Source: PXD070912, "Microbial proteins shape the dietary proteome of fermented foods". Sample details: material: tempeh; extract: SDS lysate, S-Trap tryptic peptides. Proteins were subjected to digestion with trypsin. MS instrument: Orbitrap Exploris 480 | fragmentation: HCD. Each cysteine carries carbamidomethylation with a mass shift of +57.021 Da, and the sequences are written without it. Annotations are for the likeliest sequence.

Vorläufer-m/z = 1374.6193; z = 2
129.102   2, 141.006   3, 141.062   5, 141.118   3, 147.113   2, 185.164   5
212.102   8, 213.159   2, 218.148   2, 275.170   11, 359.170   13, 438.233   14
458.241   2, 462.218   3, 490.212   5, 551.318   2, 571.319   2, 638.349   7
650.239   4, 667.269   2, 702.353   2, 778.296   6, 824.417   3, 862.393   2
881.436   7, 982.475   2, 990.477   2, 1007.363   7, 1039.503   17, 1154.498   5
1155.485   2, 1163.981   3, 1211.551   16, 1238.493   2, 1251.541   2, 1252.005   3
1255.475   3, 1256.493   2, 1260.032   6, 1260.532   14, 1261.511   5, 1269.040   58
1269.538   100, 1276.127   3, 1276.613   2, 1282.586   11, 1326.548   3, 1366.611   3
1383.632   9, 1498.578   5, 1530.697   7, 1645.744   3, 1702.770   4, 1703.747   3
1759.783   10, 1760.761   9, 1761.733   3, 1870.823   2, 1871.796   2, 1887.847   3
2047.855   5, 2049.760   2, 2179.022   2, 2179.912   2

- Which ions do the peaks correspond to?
  - y1, 147.113
- y2, 218.148
- y3, 275.170
- y4, 438.233
- y5, 551.318
- y6, 638.349
- y8, 824.417
- y9, 881.436
- y10, 982.475
- y11, 1039.503
- b2, 213.159
- b5, 571.319
- b7, 862.393
- y1-H2O, 129.102
- y25-NH3++, 1260.032
- b22-H2O, 2179.912
- a2, 185.164
- int. PNF, 359.170
- int. PNFM, 490.212
- int. PNFMC, 650.239
- int. PNFMCQ, 778.296
- y25-NH3++ 13C, 1260.532

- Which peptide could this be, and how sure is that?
  VIPNFMCQGGDFTAGNGTGGESIYGAK
How sure: confident, 99%

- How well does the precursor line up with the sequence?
  The calculated m/z comes out at 1374.6233, for an error of -2.9 ppm.

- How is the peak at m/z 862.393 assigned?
  The signal at m/z 862.393 is annotated b7: the first 7 residues (VIPNFMC), charge 1+.